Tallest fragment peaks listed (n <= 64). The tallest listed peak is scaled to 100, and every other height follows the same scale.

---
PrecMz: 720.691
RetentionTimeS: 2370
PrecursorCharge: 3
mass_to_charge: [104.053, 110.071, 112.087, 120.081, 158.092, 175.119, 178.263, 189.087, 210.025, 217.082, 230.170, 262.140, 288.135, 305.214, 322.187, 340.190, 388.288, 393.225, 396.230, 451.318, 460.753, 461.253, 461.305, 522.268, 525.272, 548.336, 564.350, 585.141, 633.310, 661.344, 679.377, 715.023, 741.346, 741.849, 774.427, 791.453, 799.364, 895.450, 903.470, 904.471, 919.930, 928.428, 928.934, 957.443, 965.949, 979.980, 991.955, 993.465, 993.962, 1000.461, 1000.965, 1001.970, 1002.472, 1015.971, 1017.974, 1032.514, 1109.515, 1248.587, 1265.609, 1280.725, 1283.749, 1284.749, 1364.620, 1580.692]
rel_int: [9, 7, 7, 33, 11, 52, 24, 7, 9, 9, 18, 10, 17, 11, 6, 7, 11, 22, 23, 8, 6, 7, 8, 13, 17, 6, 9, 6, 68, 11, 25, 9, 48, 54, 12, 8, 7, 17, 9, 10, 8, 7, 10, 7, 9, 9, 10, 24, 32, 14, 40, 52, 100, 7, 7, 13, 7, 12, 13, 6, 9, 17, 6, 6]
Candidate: MK[TMTpro]DTDSEEEIREAFR
Confidence in the match: 0.99
Matched intensity: 51%
Measured neutral mass: 2159.051 Da
Order not shown by the fragments: M1-K2, T4-D5, S6-E7
Matched peaks: imm. M (104.053), imm. R-NH3 (112.087), imm. F (120.081), y1-NH3 (158.092), y1 (175.119), int DT-CO (189.087), int DT (217.082), tag ion (305.214), y2 (322.187), b3(2+) (340.190), y3 (393.225), y6(2+) (396.230), y7(2+) (460.753), y4 (522.268), y8(2+) (525.272), int K[TMTpro]D (548.336), b2 (564.350), y10(2+) (633.310), y5-NH3 (661.344), b3 (679.377), y12(2+) (741.346), b10(2+) (741.849), y6-NH3 (774.427), y6 (791.453), b5 (895.450), y7-NH3 (903.470), y7-NH3 M+1 (904.471), y8-NH3 (1032.514), y10-NH3 (1248.587), y10 (1265.609)

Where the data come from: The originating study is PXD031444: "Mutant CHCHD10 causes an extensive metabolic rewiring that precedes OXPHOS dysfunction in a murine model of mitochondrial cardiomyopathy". The sample was obtained from Mus musculus. The sample: material: heart. Protease: trypsin. Instrument: Orbitrap Fusion Lumos; fragmentation: HCD.